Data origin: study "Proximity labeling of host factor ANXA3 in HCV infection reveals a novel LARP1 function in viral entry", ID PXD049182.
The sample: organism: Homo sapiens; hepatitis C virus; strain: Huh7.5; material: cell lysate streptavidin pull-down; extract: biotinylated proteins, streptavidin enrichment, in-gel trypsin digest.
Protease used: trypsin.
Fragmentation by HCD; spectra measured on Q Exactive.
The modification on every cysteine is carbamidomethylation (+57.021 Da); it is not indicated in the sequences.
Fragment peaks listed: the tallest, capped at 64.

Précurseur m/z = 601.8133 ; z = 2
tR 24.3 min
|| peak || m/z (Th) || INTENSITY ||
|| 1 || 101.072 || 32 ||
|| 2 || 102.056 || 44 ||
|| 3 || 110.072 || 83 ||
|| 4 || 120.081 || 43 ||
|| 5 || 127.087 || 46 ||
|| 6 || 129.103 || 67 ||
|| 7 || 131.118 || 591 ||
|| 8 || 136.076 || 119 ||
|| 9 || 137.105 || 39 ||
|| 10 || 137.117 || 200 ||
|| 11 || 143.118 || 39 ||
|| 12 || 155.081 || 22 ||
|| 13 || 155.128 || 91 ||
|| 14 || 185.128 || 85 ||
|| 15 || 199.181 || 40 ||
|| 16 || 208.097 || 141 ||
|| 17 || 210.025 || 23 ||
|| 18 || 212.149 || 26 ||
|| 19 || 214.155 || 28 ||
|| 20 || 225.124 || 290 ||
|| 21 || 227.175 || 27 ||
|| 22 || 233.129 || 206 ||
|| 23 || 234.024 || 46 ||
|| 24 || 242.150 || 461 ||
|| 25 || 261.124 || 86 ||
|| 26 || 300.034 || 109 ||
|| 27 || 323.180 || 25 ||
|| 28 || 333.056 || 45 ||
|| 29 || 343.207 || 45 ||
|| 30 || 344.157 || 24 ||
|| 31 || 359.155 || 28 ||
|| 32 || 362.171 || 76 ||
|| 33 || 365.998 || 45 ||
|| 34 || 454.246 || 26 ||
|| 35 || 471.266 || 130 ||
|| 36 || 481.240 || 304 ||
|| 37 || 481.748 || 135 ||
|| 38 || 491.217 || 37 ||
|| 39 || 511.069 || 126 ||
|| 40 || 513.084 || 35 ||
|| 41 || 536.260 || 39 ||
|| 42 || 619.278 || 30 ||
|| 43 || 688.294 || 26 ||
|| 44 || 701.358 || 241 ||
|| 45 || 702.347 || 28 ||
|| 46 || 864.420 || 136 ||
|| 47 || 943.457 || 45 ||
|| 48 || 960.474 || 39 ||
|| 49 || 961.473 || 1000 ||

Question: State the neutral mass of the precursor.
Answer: 1201.612 Da, found by subtracting 1.00728 from the m/z and multiplying the difference by 2.

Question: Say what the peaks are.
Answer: 101.072 [imm Q]; 102.056 [imm E]; 136.076 [imm Y]; 137.117 [y1-H2O]; 155.128 [y1]; 214.155 [a2]; 225.124 [b2-NH3]; 233.129 [int(PY-CO)]; 242.150 [b2]; 261.124 [int(PY)]; 343.207 [y3]; 359.155 [int(TEQ)]; 362.171 [int(PYT)]; 471.266 [y4]; 481.240 [y8++]; 491.217 [int(PYTE)]; 536.260 [y9-H2O++]; 701.358 [y6]; 864.420 [y7]; 943.457 [y8-H2O]; 961.473 [y8]

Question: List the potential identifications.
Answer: IQPYTEQSTK[Label:13C(6)15N(2)]
Conf.: 99%

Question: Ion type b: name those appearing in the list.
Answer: b2.